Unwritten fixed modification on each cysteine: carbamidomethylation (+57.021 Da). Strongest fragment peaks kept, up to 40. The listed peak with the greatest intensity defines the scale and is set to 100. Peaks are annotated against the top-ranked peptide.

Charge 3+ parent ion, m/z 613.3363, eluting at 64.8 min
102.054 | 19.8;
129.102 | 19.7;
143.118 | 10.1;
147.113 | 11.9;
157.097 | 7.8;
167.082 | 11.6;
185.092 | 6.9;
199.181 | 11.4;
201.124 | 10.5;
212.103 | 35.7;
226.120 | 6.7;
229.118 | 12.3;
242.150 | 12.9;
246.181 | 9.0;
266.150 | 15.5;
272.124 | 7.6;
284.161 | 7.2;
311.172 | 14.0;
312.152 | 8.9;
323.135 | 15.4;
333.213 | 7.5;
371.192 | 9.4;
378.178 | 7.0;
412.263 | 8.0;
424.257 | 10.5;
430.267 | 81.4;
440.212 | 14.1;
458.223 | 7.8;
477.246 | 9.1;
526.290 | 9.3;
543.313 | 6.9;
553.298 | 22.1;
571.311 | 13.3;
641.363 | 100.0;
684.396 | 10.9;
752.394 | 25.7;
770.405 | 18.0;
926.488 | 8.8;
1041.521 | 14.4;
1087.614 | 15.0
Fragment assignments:
102.05	imm E
129.10	y_1-H2O+
147.11	y_1+
157.10	int. GV
167.08	int. PS-H2O
185.09	int. PS
201.12	int. SI
212.10	int. PN
229.12	int. ID
242.15	b_3+
246.18	y_2+
266.15	int. PSV-H2O
272.12	int. DGV
284.16	int. PSV
333.21	y_3+
371.19	b_4+
430.27	y_4+
440.21	b_5-H2O+
458.22	b_5+
526.29	y_5-H2O+
543.31	a_6+
553.30	b_6-H2O+
571.31	b_6+
641.36	y_6+
684.40	b_7+
752.39	y_7-H2O+
770.41	y_7+
926.49	y_9+
1041.52	y_10+
Plausible peptides:
* AGIESIIIDGVEPNPSVK	99%
Chemical formula: C81H136N20O28 | Explained intensity: 82% | Bonds covered: 13 of 17 | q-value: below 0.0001 | Measured neutral mass: 1836.987 Da | Order not fixed by the main ion series: A1-I3, G10-V11, P13-N14

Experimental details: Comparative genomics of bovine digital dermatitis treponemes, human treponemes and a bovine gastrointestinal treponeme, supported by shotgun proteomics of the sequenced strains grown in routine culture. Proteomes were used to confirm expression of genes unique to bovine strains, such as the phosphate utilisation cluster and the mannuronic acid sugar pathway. Protein cleavage by trypsin. Acquisition instrument: Q Exactive.